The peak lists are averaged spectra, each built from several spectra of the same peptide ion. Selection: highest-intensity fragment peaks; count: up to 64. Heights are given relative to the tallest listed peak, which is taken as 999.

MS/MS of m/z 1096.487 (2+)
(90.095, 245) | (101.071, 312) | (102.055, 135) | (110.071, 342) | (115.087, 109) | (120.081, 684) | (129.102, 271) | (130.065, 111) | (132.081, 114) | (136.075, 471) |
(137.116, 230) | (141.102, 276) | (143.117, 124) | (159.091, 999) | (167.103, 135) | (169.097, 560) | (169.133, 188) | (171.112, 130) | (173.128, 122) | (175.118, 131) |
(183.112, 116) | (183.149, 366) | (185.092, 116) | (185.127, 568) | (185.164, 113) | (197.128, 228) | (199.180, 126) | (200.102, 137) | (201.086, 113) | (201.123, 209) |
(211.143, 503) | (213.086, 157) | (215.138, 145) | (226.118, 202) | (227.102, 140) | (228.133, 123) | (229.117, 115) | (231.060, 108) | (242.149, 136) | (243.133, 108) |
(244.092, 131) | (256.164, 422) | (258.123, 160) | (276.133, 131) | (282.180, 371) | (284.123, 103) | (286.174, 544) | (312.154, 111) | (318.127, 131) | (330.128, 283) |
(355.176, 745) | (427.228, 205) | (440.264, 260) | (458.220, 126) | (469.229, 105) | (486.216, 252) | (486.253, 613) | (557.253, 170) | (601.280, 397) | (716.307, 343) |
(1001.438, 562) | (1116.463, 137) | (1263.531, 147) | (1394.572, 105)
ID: IPAWMAQMFDGLDDDAETR(+10)
Probability: 0.99
Runners-up: none close
Modified residues: a heavy SILAC label on R19
Molecular formula: C88[13C]6H140N20[15N]4O32S2
Calculated mass: 2190.9590 Da
Protein's organism: Escherichia coli
Interpreted peaks: imm. Q at 101.071; imm. E at 102.055; imm. F at 120.081; int(PA-CO) at 141.102; int(GL-CO) at 143.117; imm. W at 159.091; int(PA) at 169.097; int(GL) at 171.112; a2 at 183.149; y1 at 185.127; int(AQ) at 200.102; int(AE) at 201.086; int(LD-CO) at 201.123; b2 at 211.143; int(LD) at 229.117; int(DD) at 231.060; int(AW) at 258.123; b3 at 282.180; y2 at 286.174; int(WM) at 318.127; int(PAW) at 355.176; y4-NH3 at 469.229; int(PAWM) at 486.216; y4 at 486.253; int(PAWMA) at 557.253; y5 at 601.280; y6 at 716.307; y9 at 1001.438; y10 at 1116.463; y11 at 1263.531; y12 at 1394.572

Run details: The sample originates from Escherichia coli. Method used for fragmentation: HCD.